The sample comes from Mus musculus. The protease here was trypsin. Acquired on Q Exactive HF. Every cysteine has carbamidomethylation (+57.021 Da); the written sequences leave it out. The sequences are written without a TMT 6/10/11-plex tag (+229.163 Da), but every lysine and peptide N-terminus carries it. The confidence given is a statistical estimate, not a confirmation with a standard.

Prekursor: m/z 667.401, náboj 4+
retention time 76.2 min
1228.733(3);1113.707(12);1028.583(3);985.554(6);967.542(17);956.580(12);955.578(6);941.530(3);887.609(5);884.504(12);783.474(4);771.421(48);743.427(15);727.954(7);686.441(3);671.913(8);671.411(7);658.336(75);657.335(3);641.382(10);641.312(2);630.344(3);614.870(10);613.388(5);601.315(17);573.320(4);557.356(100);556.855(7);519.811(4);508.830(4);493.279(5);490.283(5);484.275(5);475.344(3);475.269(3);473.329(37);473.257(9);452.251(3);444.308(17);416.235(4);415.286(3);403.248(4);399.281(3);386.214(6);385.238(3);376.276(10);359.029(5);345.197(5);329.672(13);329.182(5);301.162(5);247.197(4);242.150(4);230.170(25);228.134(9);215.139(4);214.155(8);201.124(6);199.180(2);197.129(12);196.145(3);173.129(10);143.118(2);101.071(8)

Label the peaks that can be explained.
101.07 is immonium Q; 173.13 is internal TV-CO; 197.13 is internal LT-H2O; 201.12 is internal TV; 214.16 is internal QI-CO; 215.14 is internal LT; 228.13 is internal VQ; 230.17 is intact tag; 242.15 is internal QI; 329.18 is internal TVQ; 345.20 is b1; 376.28 is y1; 415.29 is internal GK; 416.24 is b2; 444.31 is y4++; 473.26 is b3; 473.33 is y2; 508.83 is y5++; 557.36 is y6++; 573.32 is a4; 601.32 is b4; 614.87 is y7++; 630.34 is a5; 641.31 is b5-NH3; 641.38 is internal PEGK; 658.34 is b5; 671.41 is y8++; 671.91 is y8++ M+1; 727.95 is y9++; 743.43 is a6; 771.42 is b6; 783.47 is y10-NH3++; 884.50 is b7; 887.61 is y4; 967.54 is b8-H2O; 985.55 is b8; 1113.71 is y6; 1228.73 is y7

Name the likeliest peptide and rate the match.
DAGQGLLTVQILDPEGKPK
Conf.: 99%

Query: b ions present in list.
b1, b2, b3, b4, b5, b6, b7 and b8.

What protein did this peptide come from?
Filamin-C (Flnc, Q8VHX6), residues 1569 to 1587.